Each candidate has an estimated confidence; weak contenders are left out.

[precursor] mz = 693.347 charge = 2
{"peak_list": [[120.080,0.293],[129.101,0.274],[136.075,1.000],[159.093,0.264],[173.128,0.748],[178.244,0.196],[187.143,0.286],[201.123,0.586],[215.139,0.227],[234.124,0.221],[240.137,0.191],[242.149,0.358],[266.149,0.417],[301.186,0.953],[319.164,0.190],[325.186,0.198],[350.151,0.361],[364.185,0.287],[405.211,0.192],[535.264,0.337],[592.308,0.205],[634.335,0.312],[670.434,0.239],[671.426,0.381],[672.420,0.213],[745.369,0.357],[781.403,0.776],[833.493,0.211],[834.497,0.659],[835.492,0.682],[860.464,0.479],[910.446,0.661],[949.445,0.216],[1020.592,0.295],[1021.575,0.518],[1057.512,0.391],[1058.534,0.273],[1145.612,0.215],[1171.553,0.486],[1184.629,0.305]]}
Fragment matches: 535.264: y5 | 634.335: y6 | 781.403: y7 | 910.446: y8 | 1057.512: y9 | 1171.553: y10 | 215.139: b2 | 187.143: a2 | 301.186: a3 | 120.080: imm(F)
Leading candidate: ITNFEFVMTGAR (high)
Calculated mass: 1384.6809 Da | Matched intensity: 31% | Bond coverage: 6 of 11 | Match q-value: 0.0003 | Measured neutral mass: 1384.679 Da | Stretches of unproven order: I1-T2, M8-R12

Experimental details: The sample: organism: Saccharomyces cerevisiae. For digestion, trypsin was used. Fragmentation | HCD.